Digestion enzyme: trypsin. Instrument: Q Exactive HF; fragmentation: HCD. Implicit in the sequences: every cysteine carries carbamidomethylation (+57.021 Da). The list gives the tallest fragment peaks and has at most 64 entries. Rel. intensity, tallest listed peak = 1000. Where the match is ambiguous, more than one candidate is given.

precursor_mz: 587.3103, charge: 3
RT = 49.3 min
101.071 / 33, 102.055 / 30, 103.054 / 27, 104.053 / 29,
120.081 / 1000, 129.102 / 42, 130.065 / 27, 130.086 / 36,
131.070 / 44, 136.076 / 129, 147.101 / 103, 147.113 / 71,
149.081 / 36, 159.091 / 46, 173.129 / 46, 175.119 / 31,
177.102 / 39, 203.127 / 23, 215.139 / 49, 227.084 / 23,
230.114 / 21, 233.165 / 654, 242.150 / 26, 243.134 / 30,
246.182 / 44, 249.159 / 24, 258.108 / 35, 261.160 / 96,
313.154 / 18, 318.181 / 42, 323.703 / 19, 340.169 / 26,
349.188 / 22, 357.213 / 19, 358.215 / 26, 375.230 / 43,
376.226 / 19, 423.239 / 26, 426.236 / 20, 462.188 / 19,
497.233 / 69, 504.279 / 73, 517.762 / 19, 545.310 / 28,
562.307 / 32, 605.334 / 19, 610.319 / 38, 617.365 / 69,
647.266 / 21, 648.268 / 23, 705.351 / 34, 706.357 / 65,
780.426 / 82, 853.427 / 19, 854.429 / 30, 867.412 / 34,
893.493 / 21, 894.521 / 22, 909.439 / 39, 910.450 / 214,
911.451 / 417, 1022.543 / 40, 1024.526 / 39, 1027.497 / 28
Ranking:
1. PSPTNIQELYLESLR (highly likely)
Modifications: none; Chemical formula: C78H126N20O26; Bonds covered: 9 of 14; Measured neutral mass: 1758.909 Da; Order taken from the database: P1-N5, S13-L14
Annotated peaks:
Q immonium 101.07
E immonium 102.06
Y immonium 136.08
y1 175.12
y3-NH3 358.22
y3 375.23
b5 497.23
y4 504.28
b6 610.32
y5 617.37
y6 780.43
b8 867.41
y7 893.49
y8 1022.54